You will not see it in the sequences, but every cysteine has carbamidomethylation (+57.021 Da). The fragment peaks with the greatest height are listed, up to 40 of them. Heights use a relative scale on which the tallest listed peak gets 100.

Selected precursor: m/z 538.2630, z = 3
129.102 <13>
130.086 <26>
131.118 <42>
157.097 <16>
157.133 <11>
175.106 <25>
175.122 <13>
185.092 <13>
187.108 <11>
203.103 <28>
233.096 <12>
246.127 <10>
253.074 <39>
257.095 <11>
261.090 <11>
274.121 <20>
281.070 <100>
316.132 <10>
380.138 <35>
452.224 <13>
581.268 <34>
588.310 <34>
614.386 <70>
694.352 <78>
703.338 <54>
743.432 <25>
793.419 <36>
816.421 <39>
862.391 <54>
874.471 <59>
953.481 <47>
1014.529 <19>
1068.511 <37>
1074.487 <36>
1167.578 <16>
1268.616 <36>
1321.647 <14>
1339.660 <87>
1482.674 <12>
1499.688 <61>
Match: LCATVDHIDGEVQR
Certainty: confident
Alternatives: none found
PTMs: only the fixed ones; Chemical formula: C66H109N21O24S; Mass error: -0.2 ppm; Explained intensity: 37%; Cleavages seen: 10 of 13; Observed mass: 1611.767 Da; Order not shown by the fragments: G10-Q13
Peaks accounted for: 1339.66 [y12]; 1499.69 [y13]; 703.34 [y6]; 953.48 [y8]; 816.42 [y7]; 1068.51 [y9]; 1268.62 [y11]; 588.31 [y5]; 274.12 [b2]; 1167.58 [y10]; 1321.65 [y12-H2O]; 175.12 [y1]; 1482.67 [y13-NH3]; 246.13 [a2]

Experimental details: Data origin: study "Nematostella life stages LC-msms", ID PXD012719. The biological source of the sample is Nematostella vectensis. The protease used was trypsin. Mass spectrometer used: Q Exactive. These are deconvoluted peaks, so an ion of higher charge, the precursor included, can appear at its 1+ m/z.